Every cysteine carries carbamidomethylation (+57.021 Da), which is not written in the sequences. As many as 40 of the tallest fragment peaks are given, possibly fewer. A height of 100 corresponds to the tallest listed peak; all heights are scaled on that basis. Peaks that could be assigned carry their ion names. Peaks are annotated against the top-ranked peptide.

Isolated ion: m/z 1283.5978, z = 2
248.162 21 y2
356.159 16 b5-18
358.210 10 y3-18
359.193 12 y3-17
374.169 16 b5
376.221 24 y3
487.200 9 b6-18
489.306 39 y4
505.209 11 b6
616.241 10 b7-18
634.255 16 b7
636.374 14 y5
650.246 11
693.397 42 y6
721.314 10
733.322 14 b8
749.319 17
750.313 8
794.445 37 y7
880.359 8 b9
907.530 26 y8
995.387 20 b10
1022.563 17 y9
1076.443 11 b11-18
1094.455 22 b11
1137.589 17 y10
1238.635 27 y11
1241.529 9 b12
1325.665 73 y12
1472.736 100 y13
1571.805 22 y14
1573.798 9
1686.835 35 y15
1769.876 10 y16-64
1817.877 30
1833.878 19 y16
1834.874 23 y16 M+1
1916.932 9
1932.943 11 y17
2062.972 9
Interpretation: SSAGAMEVM(+15.99)DVFSTDDLTGFLQTK
Match confidence: 0.99
Modifications: oxidation on M9
Chemical formula: C109H172N26O41S2
Calculated monoisotopic mass: 2565.1615 Da
Precursor mass error: +7.6 ppm
Intensity explained: 88%
Neutral mass: 2565.181 Da
Order taken from the database: S1-A5, T23-K24

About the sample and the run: Species: Homo sapiens. The peptides come from proteins digested with trypsin. Tandem mass spectra were obtained by HCD.